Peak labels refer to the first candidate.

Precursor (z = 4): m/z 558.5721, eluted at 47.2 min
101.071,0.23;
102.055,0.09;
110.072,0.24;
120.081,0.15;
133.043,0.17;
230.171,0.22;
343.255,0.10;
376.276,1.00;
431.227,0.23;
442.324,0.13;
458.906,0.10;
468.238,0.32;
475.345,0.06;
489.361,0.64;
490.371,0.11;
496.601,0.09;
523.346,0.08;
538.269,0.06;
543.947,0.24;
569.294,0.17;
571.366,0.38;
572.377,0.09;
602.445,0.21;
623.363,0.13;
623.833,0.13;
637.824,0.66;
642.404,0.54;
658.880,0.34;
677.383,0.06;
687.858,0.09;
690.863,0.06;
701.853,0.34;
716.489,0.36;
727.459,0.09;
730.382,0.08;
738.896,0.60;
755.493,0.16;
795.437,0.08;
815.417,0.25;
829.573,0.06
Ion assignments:
y1: 376.28
b9 2+: 637.82
y2: 489.36
y10 2+: 738.90
b4: 642.40
b3: 571.37
y4: 716.49
y9 2+: 658.88
b10 2+: 701.85
b12 2+: 815.42
imm H: 110.07
imm Q: 101.07
whole tag: 230.17
y3: 602.45
imm C(cam): 133.04
b5: 755.49
b2: 442.32
y8 2+: 623.36
b1: 343.26
imm E: 102.06
y11 2+: 795.44
y10-NH3 2+: 730.38
y5: 829.57
Peptide candidates: {"[+229.1629]-LVEALC[+57.0215]AEHQINLIK[+229.1629], carrying a sodium ion in place of a proton (+21.982 Da) at an undetermined site": 0.90}

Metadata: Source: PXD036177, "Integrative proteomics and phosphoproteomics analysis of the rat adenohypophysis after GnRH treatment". The sample was prepared from Rattus norvegicus. Sample details: material: adenohypophysis; multiplexed conditions: negative control and GnRH (gonadorelin) treated. The peptides come from proteins digested with trypsin. The mass spectrometer used was Q Exactive HF, with HCD as the fragmentation method.